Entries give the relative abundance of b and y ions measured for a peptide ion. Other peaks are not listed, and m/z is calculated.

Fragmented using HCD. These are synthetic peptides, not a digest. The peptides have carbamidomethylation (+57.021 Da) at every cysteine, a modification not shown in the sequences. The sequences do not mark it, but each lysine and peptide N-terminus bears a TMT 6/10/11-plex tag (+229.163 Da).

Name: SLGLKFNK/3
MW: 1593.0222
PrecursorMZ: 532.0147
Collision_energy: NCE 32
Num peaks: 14
317.202 529 b1
376.276 370 y1
430.286 440 b2
479.328 839 b5^2
487.308 160 b3
490.319 420 y2
497.826 380 y4^2
552.863 330 b6^2
554.368 170 y5^2
582.879 999 y6^2
600.392 290 b4
609.884 310 b7^2
637.387 519 y3
639.421 669 y7^2

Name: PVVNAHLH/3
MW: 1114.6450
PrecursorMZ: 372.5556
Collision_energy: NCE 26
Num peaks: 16
156.077 110 y1
203.614 50 y3^2
239.132 60 y4^2
269.161 120 y2
296.154 60 y5^2
327.223 40 b1
345.688 20 y6^2
406.220 110 y3
424.253 20 b6^2
426.291 999 b2
477.257 100 y4
525.360 210 b3
591.300 190 y5
639.403 100 b4
690.368 30 y6
710.440 30 b5

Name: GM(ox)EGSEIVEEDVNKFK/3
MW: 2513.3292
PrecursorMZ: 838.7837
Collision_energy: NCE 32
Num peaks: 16
287.192 67 b1
376.276 266 y1
440.805 67 y3^2
497.826 200 y4^2
523.344 266 y2
547.360 999 y5^2
604.874 200 y6^2
669.395 200 y7^2
733.916 133 y8^2
783.451 133 y9^2
836.366 133 b6
839.993 67 y10^2
904.514 67 y11^2
949.450 67 b7
976.541 133 y13^2
994.645 133 y4

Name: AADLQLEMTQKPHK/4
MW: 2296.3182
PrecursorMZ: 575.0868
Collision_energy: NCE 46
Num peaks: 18
257.171 50 y2^2
301.207 80 b1
305.697 10 y3^2
372.244 90 b2
376.276 240 y1
484.326 30 y4^2
487.271 999 b3
513.335 120 y2
548.356 10 y5^2
598.879 40 y6^2
600.355 240 b4
610.387 250 y3
664.400 30 y7^2
728.414 230 b5
728.921 20 y8^2
785.463 10 y9^2
841.498 20 b6
970.541 20 b7

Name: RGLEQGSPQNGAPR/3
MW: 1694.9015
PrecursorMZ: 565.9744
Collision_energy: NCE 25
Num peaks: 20
175.119 190 y1
272.172 170 y2
343.209 669 y3
370.196 819 y7^2
400.230 190 y4
407.243 200 b5^2
413.712 100 y8^2
435.753 190 b6^2
479.269 999 b7^2
514.273 260 y5
591.825 220 b9^2
642.332 140 y6
648.847 190 b10^2
677.357 180 b11^2
712.876 959 b12^2
739.385 989 y7
826.417 80 y8
883.438 170 y9
957.531 340 b7
1011.497 310 y10

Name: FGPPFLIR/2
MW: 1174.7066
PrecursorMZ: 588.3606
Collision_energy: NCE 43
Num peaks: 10
175.119 999 y1
288.203 60 y2
377.239 270 b1
434.260 779 b2
531.313 160 b3
645.408 80 y5
742.461 190 y6
775.434 619 b5
799.482 260 y7
888.518 260 b6

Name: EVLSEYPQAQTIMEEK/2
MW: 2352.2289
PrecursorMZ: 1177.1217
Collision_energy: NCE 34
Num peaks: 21
359.213 549 b1
376.276 480 y1
458.281 589 b2
505.318 340 y2
571.365 629 b3
634.361 240 y3
658.397 350 b4
702.374 40 y10^2
765.401 380 y4
783.905 40 y11^2
787.440 999 b5
878.485 150 y5
950.503 919 b6
979.533 230 y6
1107.592 140 y7
1175.615 100 b8
1246.652 70 b9
1374.710 60 b10
1403.740 420 y10
1566.803 50 y11
1782.878 40 y13

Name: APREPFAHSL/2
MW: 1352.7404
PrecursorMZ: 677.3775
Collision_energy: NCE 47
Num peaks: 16
110.071 999 imm H
132.102 20 y1
219.134 20 y2
301.207 280 b1
356.193 80 y3
390.732 20 b5^2
398.260 20 b2
464.266 60 b6^2
499.785 40 b7^2
527.277 10 y9^2
568.314 20 b8^2
671.351 30 y6
683.404 30 b4
927.525 50 b6
998.562 50 b7
1053.548 20 y9

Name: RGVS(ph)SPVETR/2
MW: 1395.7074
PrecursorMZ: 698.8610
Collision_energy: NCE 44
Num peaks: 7
175.119 659 y1
276.167 999 y2
386.271 200 b1
443.293 60 b2
542.361 40 b3
601.330 110 y5
688.362 90 y6

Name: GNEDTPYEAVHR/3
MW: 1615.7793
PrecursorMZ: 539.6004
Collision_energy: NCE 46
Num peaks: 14
156.593 10 y2^2
175.119 470 y1
206.127 10 y3^2
287.192 110 b1
312.178 120 y2
401.235 360 b2
411.246 80 y3
436.225 10 y7^2
482.283 290 y4
611.326 260 y5
645.304 999 b4
746.352 160 b5
774.389 260 y6
871.442 150 y7

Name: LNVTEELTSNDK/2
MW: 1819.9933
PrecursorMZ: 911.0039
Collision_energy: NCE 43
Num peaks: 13
343.254 649 b1
376.276 929 y1
457.297 999 b2
491.303 120 y2
556.366 290 b3
605.346 110 y3
657.413 200 b4
692.378 170 y4
786.456 330 b5
793.425 170 y5
906.509 80 y6
915.498 360 b6
1035.552 60 y7

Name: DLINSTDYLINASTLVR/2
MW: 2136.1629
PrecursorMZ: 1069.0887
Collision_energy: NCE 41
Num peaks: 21
175.119 270 y1
274.187 30 y2
345.197 999 b1
387.271 30 y3
458.281 460 b2
488.319 30 y4
571.365 180 b3
575.351 30 y5
646.388 30 y6
685.408 100 b4
760.431 40 y7
772.440 30 b5
873.515 40 y8
986.599 20 y9
988.515 150 b7
1149.663 100 y10
1151.578 60 b8
1264.662 40 b9
1365.737 10 y12
1452.769 10 y13
1566.812 10 y14

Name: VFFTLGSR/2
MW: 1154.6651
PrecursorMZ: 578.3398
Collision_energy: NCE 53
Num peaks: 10
175.119 769 y1
262.151 90 y2
319.172 150 y3
329.239 999 b1
432.257 90 y4
476.307 739 b2
533.304 50 y5
623.375 240 b3
724.423 70 b4
827.441 30 y7

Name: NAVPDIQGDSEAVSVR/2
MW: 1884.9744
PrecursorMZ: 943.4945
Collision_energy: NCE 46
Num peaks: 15
175.119 290 y1
274.187 40 y2
344.213 999 b1
361.219 50 y3
415.250 759 b2
460.288 30 y4
514.319 270 b3
531.325 120 y5
660.367 20 y6
726.398 160 b5
747.400 180 y7
839.482 30 b6
919.448 20 y9
1160.591 50 y11
1372.670 20 y13